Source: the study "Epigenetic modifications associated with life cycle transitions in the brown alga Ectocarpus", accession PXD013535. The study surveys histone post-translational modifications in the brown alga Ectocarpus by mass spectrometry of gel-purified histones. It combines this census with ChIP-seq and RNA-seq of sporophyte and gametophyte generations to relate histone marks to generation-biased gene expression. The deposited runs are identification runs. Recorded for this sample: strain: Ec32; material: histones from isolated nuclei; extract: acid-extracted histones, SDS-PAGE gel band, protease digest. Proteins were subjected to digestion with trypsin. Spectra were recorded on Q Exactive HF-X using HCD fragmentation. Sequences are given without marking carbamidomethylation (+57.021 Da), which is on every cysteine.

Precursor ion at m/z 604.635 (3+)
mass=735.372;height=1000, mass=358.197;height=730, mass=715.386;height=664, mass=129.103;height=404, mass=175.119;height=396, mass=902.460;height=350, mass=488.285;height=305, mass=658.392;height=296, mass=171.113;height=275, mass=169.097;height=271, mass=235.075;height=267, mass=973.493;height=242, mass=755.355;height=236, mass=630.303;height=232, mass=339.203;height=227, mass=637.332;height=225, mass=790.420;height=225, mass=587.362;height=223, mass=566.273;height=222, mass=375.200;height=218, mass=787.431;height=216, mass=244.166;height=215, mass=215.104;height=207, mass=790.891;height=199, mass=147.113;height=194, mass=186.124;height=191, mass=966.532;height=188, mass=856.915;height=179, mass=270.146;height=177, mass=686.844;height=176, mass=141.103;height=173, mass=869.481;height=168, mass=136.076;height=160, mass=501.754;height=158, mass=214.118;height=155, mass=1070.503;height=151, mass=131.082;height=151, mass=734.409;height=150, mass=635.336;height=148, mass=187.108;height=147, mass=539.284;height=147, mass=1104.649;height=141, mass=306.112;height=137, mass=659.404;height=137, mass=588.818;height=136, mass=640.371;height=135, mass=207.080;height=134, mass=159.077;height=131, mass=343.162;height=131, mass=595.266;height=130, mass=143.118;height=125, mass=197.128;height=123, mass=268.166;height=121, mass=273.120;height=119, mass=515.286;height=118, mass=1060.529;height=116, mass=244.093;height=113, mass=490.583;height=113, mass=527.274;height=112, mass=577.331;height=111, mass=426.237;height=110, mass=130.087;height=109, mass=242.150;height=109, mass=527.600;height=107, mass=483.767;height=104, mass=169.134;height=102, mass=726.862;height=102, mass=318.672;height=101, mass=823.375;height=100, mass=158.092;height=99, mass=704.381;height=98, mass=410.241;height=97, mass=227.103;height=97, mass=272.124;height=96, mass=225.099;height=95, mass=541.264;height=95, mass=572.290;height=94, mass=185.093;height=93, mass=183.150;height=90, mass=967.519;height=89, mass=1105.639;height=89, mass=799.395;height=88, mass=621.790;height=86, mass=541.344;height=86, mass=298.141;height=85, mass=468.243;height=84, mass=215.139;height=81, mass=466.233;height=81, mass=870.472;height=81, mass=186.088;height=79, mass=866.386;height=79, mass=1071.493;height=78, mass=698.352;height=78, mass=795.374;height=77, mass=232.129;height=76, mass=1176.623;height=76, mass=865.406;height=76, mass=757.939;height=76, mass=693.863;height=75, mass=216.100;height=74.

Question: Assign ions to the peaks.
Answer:
y1+	175.12
y6+	715.39
y6++	358.20
y8++	466.23
y9++	501.75
y10++	566.27
y11++	630.30
y12++	686.84
y13++	735.37
y13+++	490.58
y14++	799.40
y15++	856.92
b2+	215.10
b3+	343.16
y1-NH3+	158.09
y6-NH3+	698.35
y11-NH3++	621.79
y13-NH3++	726.86
y14-NH3++	790.89
a2+	187.11
internal-QPL	339.20
internal-PLQE	468.24
internal-PLQEA	539.28

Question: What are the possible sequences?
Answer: VDQPLQEATDPETGRR
Estimated confidence: 99%